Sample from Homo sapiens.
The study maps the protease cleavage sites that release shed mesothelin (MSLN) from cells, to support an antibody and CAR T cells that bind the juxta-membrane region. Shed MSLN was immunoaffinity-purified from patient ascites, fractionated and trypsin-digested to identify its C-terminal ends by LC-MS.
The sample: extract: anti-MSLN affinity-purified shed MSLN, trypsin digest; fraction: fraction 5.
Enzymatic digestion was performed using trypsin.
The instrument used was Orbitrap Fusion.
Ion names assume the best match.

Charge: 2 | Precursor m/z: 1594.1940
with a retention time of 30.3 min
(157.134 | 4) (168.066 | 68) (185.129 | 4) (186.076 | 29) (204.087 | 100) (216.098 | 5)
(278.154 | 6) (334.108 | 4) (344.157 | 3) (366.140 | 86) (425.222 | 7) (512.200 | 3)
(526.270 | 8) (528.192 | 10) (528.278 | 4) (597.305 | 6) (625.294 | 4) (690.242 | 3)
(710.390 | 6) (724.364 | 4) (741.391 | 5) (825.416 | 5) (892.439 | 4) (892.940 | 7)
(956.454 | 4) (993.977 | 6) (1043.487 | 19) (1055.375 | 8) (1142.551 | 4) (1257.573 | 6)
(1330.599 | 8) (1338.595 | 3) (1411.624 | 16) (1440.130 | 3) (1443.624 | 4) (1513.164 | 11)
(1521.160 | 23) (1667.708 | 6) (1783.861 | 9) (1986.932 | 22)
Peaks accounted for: y2 +MK (278.15), y3 +F (425.22), y4 +T (526.27), y5 +A (597.31), y6 +L (710.39), y7 +D (825.42), y8 +M (956.45), y9 +S (1043.49), y10 +V (1142.55), b2 +AL (185.13), b5 +SQQ (528.28), b7 +NV (741.39), b6-NH3 (625.29), b7-NH3 (724.36), a2 (157.13), HexNAc-2H2O oxonium (168.07), HexNAc-H2O oxonium (186.08), HexNAc oxonium (204.09), HexHexNAc oxonium (366.14), HexHexNAcFuc oxonium (512.20), Hex2HexNAc oxonium (528.19), Y0++ (892.44), Y1++ (993.98), Y4++ (1257.57), Y5++ (1338.60), Y0 (1783.86), Y1 (1986.93), internal-SQ (216.10), internal-SMD (334.11), internal-SQQ (344.16), Y0++ isotope (892.94)
Possible peptides:
  ALSQQNVSMDLATFMK, glycosylated (about 1404 Da of glycan, composition uncertain) | 90%
Neutral mass: 3186.373 Da